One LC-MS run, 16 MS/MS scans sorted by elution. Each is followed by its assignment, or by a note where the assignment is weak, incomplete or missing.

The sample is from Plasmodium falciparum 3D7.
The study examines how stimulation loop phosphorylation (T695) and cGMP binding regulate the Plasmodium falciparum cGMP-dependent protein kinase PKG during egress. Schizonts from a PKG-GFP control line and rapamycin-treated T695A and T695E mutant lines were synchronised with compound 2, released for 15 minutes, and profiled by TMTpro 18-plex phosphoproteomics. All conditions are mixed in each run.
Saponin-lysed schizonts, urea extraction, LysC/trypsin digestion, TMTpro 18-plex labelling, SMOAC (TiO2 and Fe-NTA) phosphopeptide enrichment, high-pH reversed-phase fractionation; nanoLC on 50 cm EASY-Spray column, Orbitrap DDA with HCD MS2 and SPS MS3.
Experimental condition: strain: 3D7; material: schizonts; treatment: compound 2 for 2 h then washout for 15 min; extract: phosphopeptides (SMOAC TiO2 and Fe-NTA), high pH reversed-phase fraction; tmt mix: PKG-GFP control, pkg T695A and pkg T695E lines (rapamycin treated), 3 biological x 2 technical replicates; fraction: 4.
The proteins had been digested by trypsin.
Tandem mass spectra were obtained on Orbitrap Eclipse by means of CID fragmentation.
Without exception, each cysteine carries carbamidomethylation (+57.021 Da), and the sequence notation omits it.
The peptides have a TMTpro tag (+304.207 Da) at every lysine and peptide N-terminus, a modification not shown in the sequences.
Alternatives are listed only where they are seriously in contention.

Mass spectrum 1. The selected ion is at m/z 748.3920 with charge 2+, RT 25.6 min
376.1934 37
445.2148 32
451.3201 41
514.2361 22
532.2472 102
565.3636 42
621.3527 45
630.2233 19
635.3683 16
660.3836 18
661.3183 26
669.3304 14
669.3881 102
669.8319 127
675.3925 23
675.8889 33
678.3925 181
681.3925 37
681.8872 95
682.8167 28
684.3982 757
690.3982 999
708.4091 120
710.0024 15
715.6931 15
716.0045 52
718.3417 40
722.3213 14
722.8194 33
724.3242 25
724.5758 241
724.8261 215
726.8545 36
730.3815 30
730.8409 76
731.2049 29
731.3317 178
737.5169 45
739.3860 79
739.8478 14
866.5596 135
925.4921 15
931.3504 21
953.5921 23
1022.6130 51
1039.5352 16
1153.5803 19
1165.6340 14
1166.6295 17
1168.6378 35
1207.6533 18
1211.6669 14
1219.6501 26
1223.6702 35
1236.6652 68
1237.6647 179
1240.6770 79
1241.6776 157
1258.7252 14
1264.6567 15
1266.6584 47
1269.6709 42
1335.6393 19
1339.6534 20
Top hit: KESS(+79.97)NSR (confidence 85%); or KESSNS(+79.97)R (confidence 5%)
These differ only in where the modification sits.
Explained intensity: 10%
Cleavages seen: 4 of 6
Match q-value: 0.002
Source protein: SNF2 helicase, putative (PF3D7_0624600, C6KT82)
Stretches of unproven order: N5-R7
Peak identities (first sequence):
376.19	y3
445.21	y4-98
532.25	y5-98
630.22	y5
737.52	b1
739.39	p-18^2+
866.56	b2
953.59	b3
1022.61	b4-98

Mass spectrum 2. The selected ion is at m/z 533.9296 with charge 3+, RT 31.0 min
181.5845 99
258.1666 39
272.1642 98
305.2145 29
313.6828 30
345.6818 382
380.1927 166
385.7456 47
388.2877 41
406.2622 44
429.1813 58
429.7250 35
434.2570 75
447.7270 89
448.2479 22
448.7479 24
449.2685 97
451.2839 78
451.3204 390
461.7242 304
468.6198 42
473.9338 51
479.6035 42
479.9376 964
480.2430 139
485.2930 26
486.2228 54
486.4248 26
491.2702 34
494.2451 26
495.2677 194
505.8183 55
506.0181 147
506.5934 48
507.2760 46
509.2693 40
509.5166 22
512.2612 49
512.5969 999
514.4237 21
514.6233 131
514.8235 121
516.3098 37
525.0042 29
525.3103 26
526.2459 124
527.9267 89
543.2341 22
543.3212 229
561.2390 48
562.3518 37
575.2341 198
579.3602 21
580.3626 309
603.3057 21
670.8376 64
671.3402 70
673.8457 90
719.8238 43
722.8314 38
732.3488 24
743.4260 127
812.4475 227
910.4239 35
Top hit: THM(+15.99)S(+79.97)YEK (confidence 99%)
Explained intensity: 55%
Cleavages seen: 6 of 6
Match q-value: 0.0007
Source protein: Bromodomain protein, putative (PF3D7_0110500, Q8I240)
Stretches of unproven order: none
Peak identities:
272.16	b2^2+
305.21	intact tag
345.68	b3^2+
380.19	b4-98^2+
406.26	b1
429.18	b4^2+
451.32	y1
461.72	b5-98^2+
480.24	y5-98^2+
512.60	p-64^3+
525.31	b2-18
526.25	b6-98^2+
527.93	p-18^3+
543.32	b2
562.35	y2-18
575.23	b6^2+
580.36	y2
743.43	y3
812.45	y4-98
910.42	y4

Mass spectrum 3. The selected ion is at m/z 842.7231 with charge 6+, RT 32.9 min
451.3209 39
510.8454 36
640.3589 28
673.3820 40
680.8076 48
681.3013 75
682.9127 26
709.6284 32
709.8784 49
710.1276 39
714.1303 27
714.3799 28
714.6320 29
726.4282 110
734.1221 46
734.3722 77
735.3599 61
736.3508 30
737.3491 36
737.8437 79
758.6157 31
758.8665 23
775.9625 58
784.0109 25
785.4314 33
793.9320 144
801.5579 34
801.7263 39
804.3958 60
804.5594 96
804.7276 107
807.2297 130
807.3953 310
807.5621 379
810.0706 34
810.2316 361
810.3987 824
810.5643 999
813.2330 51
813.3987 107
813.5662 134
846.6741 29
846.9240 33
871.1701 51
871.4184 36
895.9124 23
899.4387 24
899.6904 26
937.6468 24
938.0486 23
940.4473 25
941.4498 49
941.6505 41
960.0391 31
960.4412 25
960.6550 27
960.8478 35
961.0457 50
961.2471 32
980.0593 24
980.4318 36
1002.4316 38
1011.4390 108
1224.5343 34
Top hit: unknown

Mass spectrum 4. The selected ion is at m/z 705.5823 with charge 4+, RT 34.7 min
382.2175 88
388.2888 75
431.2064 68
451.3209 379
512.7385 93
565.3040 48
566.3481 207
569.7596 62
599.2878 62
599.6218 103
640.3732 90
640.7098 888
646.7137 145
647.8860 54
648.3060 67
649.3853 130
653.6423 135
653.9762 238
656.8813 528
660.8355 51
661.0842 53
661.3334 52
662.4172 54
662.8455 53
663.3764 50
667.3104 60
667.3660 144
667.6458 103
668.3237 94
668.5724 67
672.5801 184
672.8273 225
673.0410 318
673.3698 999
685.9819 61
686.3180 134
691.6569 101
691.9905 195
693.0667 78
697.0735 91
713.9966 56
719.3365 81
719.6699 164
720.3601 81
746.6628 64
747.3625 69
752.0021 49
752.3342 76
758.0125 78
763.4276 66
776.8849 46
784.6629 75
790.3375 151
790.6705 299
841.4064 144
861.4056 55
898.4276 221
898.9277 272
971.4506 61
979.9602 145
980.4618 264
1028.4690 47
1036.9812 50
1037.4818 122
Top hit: VHNNSAHIM(+15.99)NNENYNT(+79.97)DK (confidence 90%)
Explained intensity: 42%
Cleavages seen: 8 of 17
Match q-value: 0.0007
Source protein: NTF2 domain-containing protein (PF3D7_1423700, Q8ILL5)
Stretches of unproven order: V1-M9
Peak identities:
382.22	y4-98^2+
431.21	y4^2+
451.32	y1
512.74	y5^2+
566.35	y2
569.76	y6^2+
599.29	b13^3+
599.62	b13^3+ M+1
649.39	y3-98
653.64	b14^3+
653.98	b14^3+ M+1
662.85	b9^2+
691.66	b15^3+
691.99	b15^3+ M+1
747.36	y3
752.00	b16^3+
752.33	b16^3+ M+1
763.43	y4-98
776.88	b11^2+
790.34	b17^3+
790.67	b17^3+ M+1
841.41	b12^2+
861.41	y4
898.43	b13^2+
898.93	b13^2+ M+1
971.45	b14-17^2+
979.96	b14^2+
980.46	b14^2+ M+1
1028.47	b15-17^2+
1036.98	b15^2+

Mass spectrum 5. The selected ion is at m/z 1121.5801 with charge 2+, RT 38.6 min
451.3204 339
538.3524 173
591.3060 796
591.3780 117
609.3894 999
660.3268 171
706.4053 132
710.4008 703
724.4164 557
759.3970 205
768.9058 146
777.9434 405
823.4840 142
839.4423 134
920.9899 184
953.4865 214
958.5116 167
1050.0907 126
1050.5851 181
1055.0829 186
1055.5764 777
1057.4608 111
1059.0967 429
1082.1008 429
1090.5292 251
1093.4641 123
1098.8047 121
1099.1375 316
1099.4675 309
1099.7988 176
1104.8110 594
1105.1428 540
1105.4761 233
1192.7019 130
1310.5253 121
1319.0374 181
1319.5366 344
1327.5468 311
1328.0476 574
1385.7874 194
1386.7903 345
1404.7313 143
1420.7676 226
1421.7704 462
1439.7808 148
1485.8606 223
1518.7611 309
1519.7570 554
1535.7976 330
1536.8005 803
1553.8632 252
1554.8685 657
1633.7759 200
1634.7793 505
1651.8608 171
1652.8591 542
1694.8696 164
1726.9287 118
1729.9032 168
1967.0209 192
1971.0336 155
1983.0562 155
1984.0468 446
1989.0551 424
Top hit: NGDS(+79.97)VKNDDSAK (confidence 99%)
Explained intensity: 24%
Cleavages seen: 7 of 11
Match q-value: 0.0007
Source protein: Probable cytosolic iron-sulfur protein assembly protein CIAO1 homolog (PF3D7_1209400, Q8I5V5)
Stretches of unproven order: N1-D3, S4-V5, S10-A11
Peak identities:
451.32	y1
591.31	b3
591.38	y3-18
609.39	y3
660.33	b4-98
706.41	y4-18
724.42	y4
759.40	b5-98
839.44	y5
953.49	y6
1385.79	y7
1420.77	b8-98
1535.80	b9-98
1633.78	b9
1651.86	y9

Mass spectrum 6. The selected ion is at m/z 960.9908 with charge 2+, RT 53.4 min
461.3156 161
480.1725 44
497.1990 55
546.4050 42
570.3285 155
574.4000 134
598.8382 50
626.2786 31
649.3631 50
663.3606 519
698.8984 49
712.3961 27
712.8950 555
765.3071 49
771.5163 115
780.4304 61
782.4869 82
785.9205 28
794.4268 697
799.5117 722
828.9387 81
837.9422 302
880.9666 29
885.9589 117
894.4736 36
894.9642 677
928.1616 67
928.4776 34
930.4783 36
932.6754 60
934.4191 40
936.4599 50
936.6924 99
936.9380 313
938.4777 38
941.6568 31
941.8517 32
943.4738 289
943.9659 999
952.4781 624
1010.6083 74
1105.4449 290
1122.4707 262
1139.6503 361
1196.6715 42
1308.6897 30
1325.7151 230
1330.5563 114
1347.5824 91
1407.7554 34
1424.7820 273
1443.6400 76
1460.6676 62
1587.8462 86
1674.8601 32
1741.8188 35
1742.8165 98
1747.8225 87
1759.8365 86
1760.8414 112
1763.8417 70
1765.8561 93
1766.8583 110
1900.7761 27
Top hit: RLPQPNEGEVYSNN (confidence 99%)
Explained intensity: 70%
Cleavages seen: 11 of 13
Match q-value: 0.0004
Source protein: Ubiquitin-conjugating enzyme E2, putative (PF3D7_0305700, O97241)
Stretches of unproven order: P3-Q4, P5-N6
Peak identities:
461.32	b1
480.17	y4-17
497.20	y4
546.41	a2
570.33	b7^2+
574.40	b2
598.84	b8^2+
626.28	internal-PNEGEV
663.36	b9^2+
712.90	b10^2+
765.31	y7-17
771.52	a4
782.49	b4-17
785.92	b11-17^2+
794.43	b11^2+
799.51	b4
828.94	b12-18^2+
837.94	b12^2+
885.96	b13-18^2+
894.96	b13^2+
952.48	p-17^2+
1010.61	b6
1105.44	y10-17
1122.47	y10
1139.65	b7
1196.67	b8
1308.69	b9-17
1325.72	b9
1330.56	y12-17
1347.58	y12
1407.76	b10-17
1424.78	b10
1443.64	y13-17
1460.67	y13
1587.85	b11

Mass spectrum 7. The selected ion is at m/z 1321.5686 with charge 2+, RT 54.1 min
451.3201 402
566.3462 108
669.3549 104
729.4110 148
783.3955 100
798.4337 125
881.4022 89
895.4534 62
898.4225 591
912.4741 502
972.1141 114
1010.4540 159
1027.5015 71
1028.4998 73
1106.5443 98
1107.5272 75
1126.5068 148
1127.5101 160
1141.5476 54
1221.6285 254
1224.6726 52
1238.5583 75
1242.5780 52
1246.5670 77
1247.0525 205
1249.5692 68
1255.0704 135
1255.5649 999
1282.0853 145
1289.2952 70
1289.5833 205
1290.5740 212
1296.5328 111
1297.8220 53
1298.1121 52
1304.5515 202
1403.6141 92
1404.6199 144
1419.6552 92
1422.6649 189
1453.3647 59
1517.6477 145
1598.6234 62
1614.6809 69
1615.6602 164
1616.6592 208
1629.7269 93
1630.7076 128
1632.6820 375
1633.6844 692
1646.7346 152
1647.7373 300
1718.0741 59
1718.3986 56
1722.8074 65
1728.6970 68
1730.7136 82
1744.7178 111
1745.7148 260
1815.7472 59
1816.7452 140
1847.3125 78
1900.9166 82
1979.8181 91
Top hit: SYNNDNNYNNDNS(+79.97)YDK (confidence 99%)
Explained intensity: 54%
Cleavages seen: 11 of 15
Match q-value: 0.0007
Source protein: non-specific serine/threonine protein kinase (PF3D7_0805700, C0H4R8)
Stretches of unproven order: S1-N3, N12-S13
Peak identities:
451.32	y1
566.35	y2
669.35	b3
729.41	y3
783.40	b4
798.43	y4-98
881.40	b5-17
898.42	b5
912.47	y5-98
1010.45	y5
1027.50	y6-98
1028.50	y6-98 M+1
1126.51	b7
1127.51	b7 M+1
1141.55	y7-98
1289.58	b8
1403.61	b9
1404.62	b9 M+1
1517.65	b10
1614.68	b11-18
1615.66	b11-17
1616.66	b11-17 M+1
1632.68	b11
1633.68	b11 M+1
1646.73	y11-98
1647.74	y11-98 M+1
1744.72	y11
1815.75	b13-98

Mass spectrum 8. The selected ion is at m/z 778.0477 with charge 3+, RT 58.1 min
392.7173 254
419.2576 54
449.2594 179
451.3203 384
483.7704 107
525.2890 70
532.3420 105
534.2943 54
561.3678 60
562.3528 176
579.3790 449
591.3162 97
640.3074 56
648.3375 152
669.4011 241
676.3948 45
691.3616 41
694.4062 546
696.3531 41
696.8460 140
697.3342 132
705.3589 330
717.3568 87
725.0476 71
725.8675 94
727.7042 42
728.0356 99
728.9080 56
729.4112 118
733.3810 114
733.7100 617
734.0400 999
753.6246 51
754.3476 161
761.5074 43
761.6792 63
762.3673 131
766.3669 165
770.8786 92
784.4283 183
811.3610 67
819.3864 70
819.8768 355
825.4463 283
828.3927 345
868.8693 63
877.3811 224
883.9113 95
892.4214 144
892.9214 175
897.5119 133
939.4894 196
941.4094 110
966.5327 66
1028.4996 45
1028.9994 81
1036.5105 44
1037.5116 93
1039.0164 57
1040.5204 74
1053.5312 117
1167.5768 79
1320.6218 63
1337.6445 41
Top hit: NLHDLS(+79.97)TNNNMDQK (confidence 95%); or NLHDLST(+79.97)NNNMDQK (confidence 5%)
These differ only in where the modification sits.
Explained intensity: 60%
Cleavages seen: 12 of 13
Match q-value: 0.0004
Source protein: non-specific serine/threonine protein kinase (PF3D7_0302100, O77306)
Stretches of unproven order: S6-T7
Peak identities (first sequence):
392.72	b4^2+
419.26	b1
449.26	b5^2+
451.32	y1
483.77	b6-98^2+
532.34	b2
534.29	b7-98^2+
561.37	y2-18
562.35	y2-17
579.38	y2
591.32	b8-98^2+
640.31	b8^2+
648.34	b9-98^2+
669.40	b3
676.39	y3-18
694.41	y3
705.36	b10-98^2+
725.87	y10-98^2+
754.35	b10^2+
770.88	b11-98^2+
784.43	b4
811.36	b11-17^2+
825.45	y4
828.39	b12-98^2+
868.87	b12-17^2+
877.38	b12^2+
892.42	b13-98^2+
892.92	b13-98^2+ M+1
897.51	b5
939.49	y5
941.41	b13^2+
966.53	b6-98
1036.51	y6-17
1053.53	y6
1167.58	y7
1337.64	y9-98

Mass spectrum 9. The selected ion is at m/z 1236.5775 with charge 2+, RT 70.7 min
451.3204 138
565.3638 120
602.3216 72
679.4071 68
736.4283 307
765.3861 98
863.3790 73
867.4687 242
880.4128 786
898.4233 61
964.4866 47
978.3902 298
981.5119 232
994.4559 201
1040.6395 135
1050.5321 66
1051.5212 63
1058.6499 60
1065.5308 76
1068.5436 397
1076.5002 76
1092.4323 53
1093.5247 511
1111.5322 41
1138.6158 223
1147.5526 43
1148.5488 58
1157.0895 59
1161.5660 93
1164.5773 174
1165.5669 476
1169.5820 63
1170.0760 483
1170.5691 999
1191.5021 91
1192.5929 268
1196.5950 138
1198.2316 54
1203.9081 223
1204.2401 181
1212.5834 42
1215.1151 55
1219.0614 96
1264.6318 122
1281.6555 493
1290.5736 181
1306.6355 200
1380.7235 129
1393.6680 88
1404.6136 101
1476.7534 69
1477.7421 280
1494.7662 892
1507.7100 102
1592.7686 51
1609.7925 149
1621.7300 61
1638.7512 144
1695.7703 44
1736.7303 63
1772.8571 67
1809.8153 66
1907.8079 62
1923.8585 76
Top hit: S(+79.97)NNYDNVVNSNMGNNK (confidence 99%)
Explained intensity: 70%
Cleavages seen: 13 of 15
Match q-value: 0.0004
Source protein: Transporter, putative (PF3D7_0305300, O97238)
Stretches of unproven order: S1-N3
Peak identities:
451.32	y1
565.36	y2
602.32	b3-98
679.41	y3
736.43	y4
765.39	b4-98
867.47	y5
880.41	b5-98
964.49	y6-17
978.39	b5
981.51	y6
994.46	b6-98
1050.53	y7-18
1051.52	y7-17
1068.54	y7
1092.43	b6
1093.52	b7-98
1164.58	y8-18
1165.57	y8-17
1191.50	b7
1192.59	b8-98
1264.63	y9-17
1281.66	y9
1290.57	b8
1306.64	b9-98
1380.72	y10
1393.67	b10-98
1404.61	b9
1476.75	y11-18
1477.74	y11-17
1494.77	y11
1507.71	b11-98
1592.77	y12-17
1609.79	y12
1638.75	b12-98
1695.77	b13-98
1736.73	b12
1772.86	y13
1809.82	b14-98
1907.81	b14
1923.86	b15-98

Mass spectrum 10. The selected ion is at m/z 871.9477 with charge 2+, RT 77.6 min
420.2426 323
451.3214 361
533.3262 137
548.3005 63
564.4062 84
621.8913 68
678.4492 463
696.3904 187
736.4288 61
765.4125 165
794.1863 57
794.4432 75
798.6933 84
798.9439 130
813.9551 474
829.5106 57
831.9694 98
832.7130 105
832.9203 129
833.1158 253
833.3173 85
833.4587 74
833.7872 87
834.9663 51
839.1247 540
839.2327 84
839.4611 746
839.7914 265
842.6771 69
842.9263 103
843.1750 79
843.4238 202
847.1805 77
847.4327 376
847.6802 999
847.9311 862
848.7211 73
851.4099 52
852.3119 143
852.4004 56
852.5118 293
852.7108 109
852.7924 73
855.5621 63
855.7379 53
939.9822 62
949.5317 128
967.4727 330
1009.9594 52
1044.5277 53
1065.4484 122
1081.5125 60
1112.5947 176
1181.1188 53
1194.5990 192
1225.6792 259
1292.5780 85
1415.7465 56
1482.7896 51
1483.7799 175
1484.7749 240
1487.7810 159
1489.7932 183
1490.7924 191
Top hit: DIYS(+79.97)SDNIK (confidence 70%); or DIYSS(+79.97)DNIK (confidence 30%)
These differ only in where the modification sits.
Source protein: Protein MAM3, putative (PF3D7_0932100, C0H584)
Peak identities (first sequence):
420.24	b1
451.32	y1
533.33	b2
564.41	y2
678.45	y3
696.39	b3
765.41	b4-98
949.53	y6-98
967.47	b6-98
1065.45	b6
1081.51	b7-98
1112.59	y7-98
1194.60	b8-98
1225.68	y8-98
1292.58	b8

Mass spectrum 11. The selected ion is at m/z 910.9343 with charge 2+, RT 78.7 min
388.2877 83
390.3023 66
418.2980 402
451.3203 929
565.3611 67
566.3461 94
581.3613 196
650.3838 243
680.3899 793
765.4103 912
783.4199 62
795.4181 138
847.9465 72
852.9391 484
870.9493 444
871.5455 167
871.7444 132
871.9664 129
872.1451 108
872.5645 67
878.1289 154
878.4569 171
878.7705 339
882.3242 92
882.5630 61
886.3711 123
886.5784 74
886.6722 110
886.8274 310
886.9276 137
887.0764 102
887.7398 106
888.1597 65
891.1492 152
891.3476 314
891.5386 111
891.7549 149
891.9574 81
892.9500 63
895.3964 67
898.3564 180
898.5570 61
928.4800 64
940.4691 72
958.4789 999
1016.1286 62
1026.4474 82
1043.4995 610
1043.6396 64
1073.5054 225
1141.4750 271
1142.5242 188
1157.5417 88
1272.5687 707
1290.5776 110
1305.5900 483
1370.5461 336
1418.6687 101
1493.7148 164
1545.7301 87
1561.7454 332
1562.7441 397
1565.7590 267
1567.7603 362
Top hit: LYS(+79.97)DYDNDK (confidence 99%)
Explained intensity: 54%
Cleavages seen: 8 of 8
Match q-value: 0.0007
Source protein: Major facilitator superfamily domain-containing protein, putative (PF3D7_0916000, Q8I2Z2)
Stretches of unproven order: none
Peak identities:
390.30	a1
418.30	b1
451.32	y1
566.35	y2
581.36	b2
650.38	b3-98
680.39	y3
765.41	b4-98
795.42	y4
928.48	b5-98
940.47	y5-18
958.48	y5
1026.45	b5
1043.50	b6-98
1073.51	y6
1141.48	b6
1142.52	y7-98
1157.54	b7-98
1272.57	b8-98
1305.59	y8-98
1370.55	b8

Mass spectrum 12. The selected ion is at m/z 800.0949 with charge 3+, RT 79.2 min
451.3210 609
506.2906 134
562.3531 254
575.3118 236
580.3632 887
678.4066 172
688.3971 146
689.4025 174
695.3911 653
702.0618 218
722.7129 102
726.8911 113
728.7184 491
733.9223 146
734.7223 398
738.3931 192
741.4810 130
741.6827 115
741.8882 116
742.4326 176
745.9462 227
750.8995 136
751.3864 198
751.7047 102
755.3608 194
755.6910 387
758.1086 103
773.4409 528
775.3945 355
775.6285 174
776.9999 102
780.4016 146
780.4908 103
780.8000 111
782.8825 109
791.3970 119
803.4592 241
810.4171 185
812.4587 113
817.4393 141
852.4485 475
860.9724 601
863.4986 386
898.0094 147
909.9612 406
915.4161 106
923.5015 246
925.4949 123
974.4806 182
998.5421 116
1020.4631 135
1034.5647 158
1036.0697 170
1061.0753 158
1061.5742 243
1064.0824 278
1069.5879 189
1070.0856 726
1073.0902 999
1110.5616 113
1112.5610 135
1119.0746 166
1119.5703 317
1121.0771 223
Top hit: SNS(+79.97)IEQKLDDEK (confidence 95%)
Explained intensity: 45%
Cleavages seen: 9 of 11
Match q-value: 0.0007
Source protein: Uncharacterized protein (PF3D7_1332200, A0A5K1K8U2)
Stretches of unproven order: S1-N2, I4-E5
Peak identities:
451.32	y1
506.29	b2
562.35	y2-18
575.31	b3-98
580.36	y2
678.41	y6^2+
688.40	b4-98
689.40	b7-98^2+
695.39	y3
733.92	y7-17^2+
738.39	b7^2+
742.43	y7^2+
745.95	b8-98^2+
803.46	b9-98^2+
810.42	y4
817.44	b5-98
852.45	b9^2+
860.97	b10-98^2+
863.50	y9^2+
898.01	y10-98^2+
909.96	b10^2+
915.42	b5
923.50	y5
925.49	b11-98^2+
974.48	b11^2+

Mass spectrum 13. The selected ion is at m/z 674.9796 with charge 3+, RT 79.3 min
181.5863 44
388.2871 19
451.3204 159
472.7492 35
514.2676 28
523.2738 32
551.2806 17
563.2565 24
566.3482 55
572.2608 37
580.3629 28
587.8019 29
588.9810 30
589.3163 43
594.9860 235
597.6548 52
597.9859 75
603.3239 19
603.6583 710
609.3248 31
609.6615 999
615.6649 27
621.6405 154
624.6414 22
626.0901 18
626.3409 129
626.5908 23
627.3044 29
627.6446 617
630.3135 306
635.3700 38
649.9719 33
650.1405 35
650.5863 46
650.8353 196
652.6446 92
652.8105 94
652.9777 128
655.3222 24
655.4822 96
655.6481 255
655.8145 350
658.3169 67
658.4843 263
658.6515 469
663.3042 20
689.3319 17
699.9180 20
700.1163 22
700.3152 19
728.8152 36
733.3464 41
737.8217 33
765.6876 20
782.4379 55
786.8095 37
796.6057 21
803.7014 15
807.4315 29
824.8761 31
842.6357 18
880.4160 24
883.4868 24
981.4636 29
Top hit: AFNTS(+79.97)HTFS(+79.97)DK (confidence 45%); or AFNT(+79.97)SHTFS(+79.97)DK (confidence 40%)
These differ only in where the modification sits.
Source protein: RAVE complex protein Rav1 C-terminal domain-containing protein (PF3D7_0804500, A0A143ZZV5)
Peak identities (first sequence):
451.32	y1
472.75	b6-98^2+
523.27	b7-98^2+
563.26	b7-18^2+
566.35	y2
572.26	b7^2+
635.37	y3-98
733.35	y3
737.82	b10-98^2+
782.44	y4-98
786.81	b10^2+
807.43	b5-98
880.42	y4
883.49	y5-98
981.46	y5

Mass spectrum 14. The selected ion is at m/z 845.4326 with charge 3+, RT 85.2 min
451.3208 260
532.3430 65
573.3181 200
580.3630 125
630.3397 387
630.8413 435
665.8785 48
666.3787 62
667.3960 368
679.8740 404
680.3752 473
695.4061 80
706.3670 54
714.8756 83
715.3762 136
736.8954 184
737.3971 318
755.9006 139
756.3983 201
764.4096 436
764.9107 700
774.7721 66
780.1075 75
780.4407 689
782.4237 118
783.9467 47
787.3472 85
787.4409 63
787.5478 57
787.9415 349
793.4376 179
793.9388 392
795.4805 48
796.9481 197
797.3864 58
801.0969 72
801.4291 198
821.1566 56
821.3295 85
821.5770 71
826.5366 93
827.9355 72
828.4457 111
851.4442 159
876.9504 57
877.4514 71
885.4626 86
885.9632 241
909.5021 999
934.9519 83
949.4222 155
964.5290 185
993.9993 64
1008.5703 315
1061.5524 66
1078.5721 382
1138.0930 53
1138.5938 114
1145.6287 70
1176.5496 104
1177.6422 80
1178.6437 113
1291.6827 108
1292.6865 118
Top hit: NIYVDVHNVNIS(+79.97)DSEK (confidence 98%)
Explained intensity: 60%
Cleavages seen: 13 of 15
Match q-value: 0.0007
Source protein: Tyrosine kinase-like protein, putative (PF3D7_0623800, C6KT74)
Stretches of unproven order: N1-I2, V4-D5
Peak identities:
451.32	y1
532.34	b2
573.32	b7^2+
580.36	y2
630.34	b8^2+
630.84	b8^2+ M+1
667.40	y3
679.87	b9^2+
680.38	b9^2+ M+1
695.41	b3
714.88	y10-98^2+
715.38	y10-98^2+ M+1
736.90	b10^2+
737.40	b10^2+ M+1
764.41	y4-18
782.42	y4
793.44	b11^2+
851.44	y5-98
885.46	b13-98^2+
909.50	b5
949.42	y5
964.53	y6-98
1008.57	b6
1078.57	y7-98
1145.63	b7
1176.55	y7
1177.64	y8-98
1178.64	y8-98 M+1
1291.68	y9-98
1292.69	y9-98 M+1

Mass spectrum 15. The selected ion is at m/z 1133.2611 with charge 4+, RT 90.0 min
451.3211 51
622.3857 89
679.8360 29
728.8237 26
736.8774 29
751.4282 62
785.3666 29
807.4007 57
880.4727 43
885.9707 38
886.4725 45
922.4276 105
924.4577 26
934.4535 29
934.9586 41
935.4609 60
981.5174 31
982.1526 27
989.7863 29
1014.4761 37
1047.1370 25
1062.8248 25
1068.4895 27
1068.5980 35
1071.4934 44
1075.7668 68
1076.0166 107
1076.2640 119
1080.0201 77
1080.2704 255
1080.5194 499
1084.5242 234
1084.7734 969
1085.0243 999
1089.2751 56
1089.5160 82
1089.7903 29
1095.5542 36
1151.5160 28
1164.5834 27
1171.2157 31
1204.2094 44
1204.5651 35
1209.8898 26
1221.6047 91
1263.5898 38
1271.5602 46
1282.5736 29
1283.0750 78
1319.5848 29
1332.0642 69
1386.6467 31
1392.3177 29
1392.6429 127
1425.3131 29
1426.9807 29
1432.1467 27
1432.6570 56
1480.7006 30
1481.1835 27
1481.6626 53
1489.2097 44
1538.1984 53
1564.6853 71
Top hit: INCDDNNLEGDS(+79.97)FNVANRNDSIVLHGS(+79.97)NTEEGNK (confidence 85%); or other (confidence 15%)
Explained intensity: 21%
Cleavages seen: 15 of 33
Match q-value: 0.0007
Source protein: Uncharacterized protein (PF3D7_0609700, C6KSU4)
Stretches of unproven order: I1-D4, N6-L8, G10-D11, S12-D20, S21-V23, G26-S27, G32-N33
Peak identities:
451.32	y1
622.39	y3
679.84	y10-98^2+
728.82	y10^2+
751.43	y4
785.37	y11^2+
807.40	b4
880.47	y5
885.97	y14-98^2+
886.47	y14-98^2+ M+1
922.43	b5
934.96	y14^2+
935.46	y14^2+ M+1
981.52	y6
1095.55	y7
1164.58	y8-98
1221.60	y9-98
1263.59	b8
1282.57	b20-98^2+
1283.08	b20-98^2+ M+1
1319.58	y9
1392.64	b9
1564.69	b11

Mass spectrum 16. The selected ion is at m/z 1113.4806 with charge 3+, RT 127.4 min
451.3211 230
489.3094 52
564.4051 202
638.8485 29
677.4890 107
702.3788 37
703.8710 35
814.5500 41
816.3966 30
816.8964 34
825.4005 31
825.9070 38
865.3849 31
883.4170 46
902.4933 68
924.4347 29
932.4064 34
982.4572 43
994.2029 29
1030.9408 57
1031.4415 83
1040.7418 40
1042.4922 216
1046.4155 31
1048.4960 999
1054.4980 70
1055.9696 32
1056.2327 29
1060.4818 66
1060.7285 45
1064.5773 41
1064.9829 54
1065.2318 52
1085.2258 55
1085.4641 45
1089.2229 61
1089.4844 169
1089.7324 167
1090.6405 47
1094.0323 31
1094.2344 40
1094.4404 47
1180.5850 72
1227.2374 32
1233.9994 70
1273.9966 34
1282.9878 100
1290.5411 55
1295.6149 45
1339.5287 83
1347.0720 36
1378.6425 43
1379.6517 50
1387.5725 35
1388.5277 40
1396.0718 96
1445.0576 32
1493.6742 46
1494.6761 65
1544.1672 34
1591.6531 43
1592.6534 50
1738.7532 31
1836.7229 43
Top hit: SFYSIYDDT(+79.97)DEDEDS(+79.97)DYHILK (confidence 98%)
Explained intensity: 30%
Cleavages seen: 10 of 20
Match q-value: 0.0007
Source protein: Basal complex protein BCP1 (PF3D7_1436200, Q8ILA2)
Stretches of unproven order: S1-Y3, S4-I5, Y6-D7, T9-D10, E11-D16
Peak identities:
451.32	y1
489.31	y5^2+
564.41	y2
638.85	y8-98^2+
677.49	y3
702.38	b3
814.55	y4
825.40	y11-98^2+
825.91	y11-98^2+ M+1
865.38	y11-18^2+
902.49	b5
1030.94	y14-98^2+
1031.44	y14-98^2+ M+1
1180.59	b7
1295.61	b8
1378.64	b9-98
1379.65	b9-98 M+1
1493.67	b10-98
1494.68	b10-98 M+1
1591.65	b10
1592.65	b10 M+1